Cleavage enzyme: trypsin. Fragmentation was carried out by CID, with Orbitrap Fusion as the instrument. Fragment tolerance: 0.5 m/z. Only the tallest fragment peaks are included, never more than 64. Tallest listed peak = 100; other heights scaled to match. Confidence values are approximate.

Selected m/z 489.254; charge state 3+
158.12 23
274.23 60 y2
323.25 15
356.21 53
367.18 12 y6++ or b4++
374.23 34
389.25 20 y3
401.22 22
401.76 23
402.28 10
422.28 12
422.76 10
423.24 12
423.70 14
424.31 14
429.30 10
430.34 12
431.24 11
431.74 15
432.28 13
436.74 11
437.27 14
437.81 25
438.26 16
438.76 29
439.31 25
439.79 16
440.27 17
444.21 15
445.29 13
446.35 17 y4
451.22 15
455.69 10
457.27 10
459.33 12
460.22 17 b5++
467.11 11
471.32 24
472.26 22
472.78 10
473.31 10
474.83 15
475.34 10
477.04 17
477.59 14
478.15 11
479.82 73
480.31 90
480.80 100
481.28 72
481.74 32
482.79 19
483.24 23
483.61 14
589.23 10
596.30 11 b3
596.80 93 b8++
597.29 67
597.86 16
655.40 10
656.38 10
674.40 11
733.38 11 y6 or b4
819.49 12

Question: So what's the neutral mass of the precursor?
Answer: First m/z − 1.00728, then × 3: 1464.740 Da.

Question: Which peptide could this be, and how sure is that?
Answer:
#1 [iTRAQ8plex]-YAGHWTGDVR (0.98)

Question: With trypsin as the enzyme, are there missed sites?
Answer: No missed sites.